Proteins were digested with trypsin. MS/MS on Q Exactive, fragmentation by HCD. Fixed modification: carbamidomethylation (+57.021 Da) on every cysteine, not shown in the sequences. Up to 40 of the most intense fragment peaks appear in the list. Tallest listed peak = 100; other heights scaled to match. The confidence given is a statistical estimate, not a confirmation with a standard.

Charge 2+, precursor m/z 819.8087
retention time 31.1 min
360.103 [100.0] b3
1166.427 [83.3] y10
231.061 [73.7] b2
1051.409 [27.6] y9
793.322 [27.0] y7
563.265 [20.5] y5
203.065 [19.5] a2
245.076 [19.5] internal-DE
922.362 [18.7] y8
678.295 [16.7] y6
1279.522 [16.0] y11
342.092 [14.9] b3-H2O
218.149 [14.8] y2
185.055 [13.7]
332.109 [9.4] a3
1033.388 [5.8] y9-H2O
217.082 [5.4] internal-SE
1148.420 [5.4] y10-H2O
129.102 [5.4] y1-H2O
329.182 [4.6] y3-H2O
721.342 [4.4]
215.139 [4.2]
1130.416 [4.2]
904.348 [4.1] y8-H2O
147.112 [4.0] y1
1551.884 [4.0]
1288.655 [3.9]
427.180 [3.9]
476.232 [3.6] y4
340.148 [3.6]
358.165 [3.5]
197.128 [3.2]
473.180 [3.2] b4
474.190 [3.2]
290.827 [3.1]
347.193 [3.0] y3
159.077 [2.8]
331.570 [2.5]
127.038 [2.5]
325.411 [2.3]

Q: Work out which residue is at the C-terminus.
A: K, that is, lysine.

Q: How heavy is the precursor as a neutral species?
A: The value is 1637.603 Da, the product of (m/z − 1.00728) and 2.

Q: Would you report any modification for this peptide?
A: No, none to report.

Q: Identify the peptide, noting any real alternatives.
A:
  DDEIDEEDDSEEAK: 0.99

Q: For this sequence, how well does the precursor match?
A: Calculated m/z: 819.8105; error: -2.2 ppm.

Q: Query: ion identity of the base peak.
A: The peak at m/z 360.103 belongs to b3, i.e. the first 3 residues (DDE), charge 1+.

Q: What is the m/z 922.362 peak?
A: That peak, m/z 922.362, is y8: the last 8 residues (EDDSEEAK), charge 1+.

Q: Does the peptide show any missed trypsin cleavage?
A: None present.